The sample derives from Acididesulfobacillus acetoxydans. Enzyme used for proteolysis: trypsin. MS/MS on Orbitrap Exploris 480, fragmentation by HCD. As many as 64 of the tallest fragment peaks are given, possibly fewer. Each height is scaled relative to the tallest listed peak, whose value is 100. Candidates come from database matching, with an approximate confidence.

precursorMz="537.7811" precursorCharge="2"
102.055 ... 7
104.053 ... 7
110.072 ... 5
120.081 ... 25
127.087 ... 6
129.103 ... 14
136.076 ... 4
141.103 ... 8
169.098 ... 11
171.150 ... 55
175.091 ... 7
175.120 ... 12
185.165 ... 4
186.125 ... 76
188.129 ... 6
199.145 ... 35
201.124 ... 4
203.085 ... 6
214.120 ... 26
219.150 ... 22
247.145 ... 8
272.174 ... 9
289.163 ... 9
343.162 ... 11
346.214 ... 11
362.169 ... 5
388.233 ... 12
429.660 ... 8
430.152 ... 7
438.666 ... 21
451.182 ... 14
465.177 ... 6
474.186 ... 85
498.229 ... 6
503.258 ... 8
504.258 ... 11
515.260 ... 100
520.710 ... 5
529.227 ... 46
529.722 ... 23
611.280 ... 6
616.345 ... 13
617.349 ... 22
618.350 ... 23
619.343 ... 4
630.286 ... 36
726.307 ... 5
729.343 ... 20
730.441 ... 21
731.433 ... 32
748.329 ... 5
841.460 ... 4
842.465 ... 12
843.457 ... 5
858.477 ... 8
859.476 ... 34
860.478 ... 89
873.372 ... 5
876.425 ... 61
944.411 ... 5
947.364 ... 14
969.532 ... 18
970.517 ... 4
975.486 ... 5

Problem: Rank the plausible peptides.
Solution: VVFVDPENR 90%

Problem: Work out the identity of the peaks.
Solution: 515.260: y(4) | 876.425: y(7) | 171.150: a(2) | 630.286: y(5) | 199.145: b(2) | 120.081: Imm-F | 175.120: y(1) | 346.214: b(3) | 289.163: y(2) | 102.055: Imm-E | 498.229: y(4)-17 | 975.486: y(8)
Another precursor seems to contribute: NVEIIDNVR (2+), giving 214.120: b(2) | 343.162: b(3) | 388.233: y(3) | 503.258: y(4) | 616.345: y(5) | 858.477: y(7)